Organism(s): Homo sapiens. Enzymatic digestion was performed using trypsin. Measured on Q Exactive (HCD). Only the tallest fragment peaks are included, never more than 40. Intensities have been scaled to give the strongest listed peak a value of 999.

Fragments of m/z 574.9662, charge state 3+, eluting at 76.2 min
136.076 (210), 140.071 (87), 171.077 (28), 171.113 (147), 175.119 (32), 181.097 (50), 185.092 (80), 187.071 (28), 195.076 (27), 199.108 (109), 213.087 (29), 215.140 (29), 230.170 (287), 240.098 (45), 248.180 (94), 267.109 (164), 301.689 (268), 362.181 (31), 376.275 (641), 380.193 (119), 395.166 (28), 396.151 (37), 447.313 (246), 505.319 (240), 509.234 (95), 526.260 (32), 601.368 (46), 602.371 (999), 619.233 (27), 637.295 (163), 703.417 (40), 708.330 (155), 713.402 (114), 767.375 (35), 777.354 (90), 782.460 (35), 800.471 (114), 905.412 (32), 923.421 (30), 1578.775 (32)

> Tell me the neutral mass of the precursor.
Result 1721.877 Da; calc: (m/z − 1.00728) × 3.

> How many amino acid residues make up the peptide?
Its length is 13 residues.

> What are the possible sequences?
* LEHEQASQPTPEK[TMT6plex] (99%)

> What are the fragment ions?
171.113 is PT-CO internal, 181.097 is PT-H2O internal, 199.108 is PT internal, 215.140 is a(2), 230.170 is whole tag, 267.109 is EH internal, 301.689 is y(3) 2+, 362.181 is b(3)-H2O, 376.275 is y(1), 380.193 is b(3), 395.166 is HEQ internal, 396.151 is EHE internal, 505.319 is y(2), 509.234 is b(4), 602.371 is y(3), 637.295 is b(5), 703.417 is y(4), 708.330 is b(6), 777.354 is b(7)-H2O, 782.460 is y(5)-H2O, 800.471 is y(5), 905.412 is b(8)-H2O, 923.421 is b(8)

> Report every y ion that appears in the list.
y1, y2, y3, y4 and y5.

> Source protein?
Dystrobrevin alpha (DTNA, Q9Y4J8), residues 495 to 507; number of other genes with the same peptide: 1.